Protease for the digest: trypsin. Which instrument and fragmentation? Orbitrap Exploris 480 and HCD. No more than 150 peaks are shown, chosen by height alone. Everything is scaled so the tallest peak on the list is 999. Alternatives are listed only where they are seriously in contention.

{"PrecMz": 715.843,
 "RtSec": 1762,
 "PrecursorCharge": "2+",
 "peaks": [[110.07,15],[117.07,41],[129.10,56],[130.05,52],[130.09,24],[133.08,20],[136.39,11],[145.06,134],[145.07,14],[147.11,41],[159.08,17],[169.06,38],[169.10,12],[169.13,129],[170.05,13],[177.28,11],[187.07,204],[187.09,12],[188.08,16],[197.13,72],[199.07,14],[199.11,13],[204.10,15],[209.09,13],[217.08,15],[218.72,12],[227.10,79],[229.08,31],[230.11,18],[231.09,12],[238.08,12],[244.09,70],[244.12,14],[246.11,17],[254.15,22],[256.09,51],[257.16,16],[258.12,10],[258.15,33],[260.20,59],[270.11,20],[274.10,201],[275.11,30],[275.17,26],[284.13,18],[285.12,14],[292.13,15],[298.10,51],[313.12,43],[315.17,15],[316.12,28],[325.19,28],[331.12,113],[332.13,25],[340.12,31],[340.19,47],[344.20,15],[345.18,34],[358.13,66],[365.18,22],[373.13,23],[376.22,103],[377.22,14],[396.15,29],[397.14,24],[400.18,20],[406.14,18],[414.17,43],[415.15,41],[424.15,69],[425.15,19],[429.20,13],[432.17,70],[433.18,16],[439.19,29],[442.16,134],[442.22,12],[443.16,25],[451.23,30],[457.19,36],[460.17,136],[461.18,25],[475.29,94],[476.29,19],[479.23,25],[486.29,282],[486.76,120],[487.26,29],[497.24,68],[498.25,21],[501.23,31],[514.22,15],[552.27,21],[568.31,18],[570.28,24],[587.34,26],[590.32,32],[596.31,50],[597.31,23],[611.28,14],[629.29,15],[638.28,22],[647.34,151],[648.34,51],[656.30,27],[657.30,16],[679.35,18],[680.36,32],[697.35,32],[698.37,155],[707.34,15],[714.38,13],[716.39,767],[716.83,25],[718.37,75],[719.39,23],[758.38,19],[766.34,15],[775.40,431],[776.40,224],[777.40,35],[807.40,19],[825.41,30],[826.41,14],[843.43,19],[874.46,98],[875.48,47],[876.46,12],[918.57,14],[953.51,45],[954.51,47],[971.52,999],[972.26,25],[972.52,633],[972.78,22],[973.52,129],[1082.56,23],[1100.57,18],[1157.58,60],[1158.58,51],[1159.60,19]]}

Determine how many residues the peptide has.
Peptide length = 15 residues.

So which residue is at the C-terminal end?
K (lysine).

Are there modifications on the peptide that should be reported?
No, there is none to report.

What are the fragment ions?
147.11 y(1) +K; 275.17 y(2) +Q; 376.22 y(3) +T; 475.29 y(4) +V; 590.32 y(5) +D; 647.34 y(6) +G; 718.37 y(7) +A; 775.40 y(8) +G; 874.46 y(9) +V; 971.52 y(10) +P; 1100.57 y(11) +E; 1157.58 y(12) +G; 145.06 b(2) +SG; 274.10 b(3) +E; 331.12 b(4) +G; 460.17 b(5) +E; 656.30 b(7) +PV; 129.10 y(1)-H2O; 130.09 y(1)-NH3; 257.16 y(2)-H2O; 258.15 y(2)-NH3; 758.38 y(8)-NH3; 953.51 y(10)-H2O; 1082.56 y(11)-H2O; 256.09 b(3)-H2O; 313.12 b(4)-H2O; 442.16 b(5)-H2O; 638.28 b(7)-H2O; 766.34 b(9)-H2O; 117.07 a(2); 246.11 a(3); 432.17 a(5); 707.34 precursor-NH3²⁺; 159.08 int GE-CO; 169.06 int GE-H2O; 169.13 int PV-CO; 187.07 int GE; 197.13 int PV; 199.11 int EP-CO; 209.09 int EP-H2O; 227.10 int EP; 230.11 int TQ; 244.09 int GEG; 298.10 int EGE-H2O; 316.12 int EGE; 325.19 int PVGA; 373.13 int GEGE; 497.24 int PVGAGD; 188.08 int GE iso1; 275.11 b(3) iso1; 332.13 b(4) iso1; 377.22 y(3) iso1; 433.18 a(5) iso1; 443.16 b(5)-H2O iso1; 476.29 y(4) iso1; 648.34 y(6) iso1; 657.30 b(7) iso1; 776.40 y(8) iso1; 777.40 y(8) iso2; 954.51 y(10)-H2O iso1; 972.52 y(10) iso1; 973.52 y(10) iso2; 1158.58 y(12) iso1

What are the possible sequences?
SGEGEPVGAGDVTQK
Conf.: 99%

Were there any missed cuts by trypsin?
No site was missed.

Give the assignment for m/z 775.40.
m/z 775.40 = y(8); the last 8 residues (GAGDVTQK), charge 1+.